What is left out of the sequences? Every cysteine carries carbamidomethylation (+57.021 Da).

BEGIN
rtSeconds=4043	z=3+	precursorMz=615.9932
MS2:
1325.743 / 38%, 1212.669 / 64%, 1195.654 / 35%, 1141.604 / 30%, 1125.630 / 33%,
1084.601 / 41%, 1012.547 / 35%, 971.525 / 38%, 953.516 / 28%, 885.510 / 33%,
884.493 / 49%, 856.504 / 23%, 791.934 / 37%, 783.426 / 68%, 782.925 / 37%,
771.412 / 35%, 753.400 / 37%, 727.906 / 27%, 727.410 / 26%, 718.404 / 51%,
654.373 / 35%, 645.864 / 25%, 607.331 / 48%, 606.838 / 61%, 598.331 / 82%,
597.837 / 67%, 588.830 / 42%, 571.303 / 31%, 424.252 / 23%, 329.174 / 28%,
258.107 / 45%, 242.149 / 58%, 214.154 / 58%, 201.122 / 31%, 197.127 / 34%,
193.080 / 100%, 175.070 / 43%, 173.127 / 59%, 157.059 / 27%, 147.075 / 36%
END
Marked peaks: 193.080: y2+ +SS, 242.149: b2+ +QL, 1125.630: b10+, 1212.669: b11+ +S, 606.838: b11++, 1325.743: b12+ +L, 727.410: b13++ +Q, 791.934: b14++ +E, 175.070: y2-H2O+, 424.252: b4-H2O+, 1195.654: b11-NH3+, 597.837: b11-H2O++, 598.331: b11-NH3++, 654.373: b12-H2O++, 718.404: b13-H2O++, 782.925: b14-H2O++, 783.426: b14-NH3++, 214.154: a2+, 173.127: internal LS-CO, 201.122: internal LS, 258.107: internal QE, 727.906: b13++ iso1
Possible identities:
* QLSLPRFPSVSLQEASS (0.90)
Molecular formula: C81H132N22O27
Theoretical neutral mass: 1844.9632 Da
Precursor mass error: -3.0 ppm
Matched intensity: 64%
Source protein: Proline-rich protein 4 (PRR4, Q16378)
Observed mass: 1844.958 Da

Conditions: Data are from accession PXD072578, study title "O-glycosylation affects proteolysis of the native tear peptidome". The sample derives from Homo sapiens. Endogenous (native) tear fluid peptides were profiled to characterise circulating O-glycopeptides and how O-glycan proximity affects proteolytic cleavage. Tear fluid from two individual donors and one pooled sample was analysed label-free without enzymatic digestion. Recorded for this sample: material: tear fluid; extract: endogenous peptides (10 kDa filtrate). The peptides went into the measurement without being digested by a protease. The measurements used Orbitrap Eclipse as the mass spectrometer and HCD for fragmentation.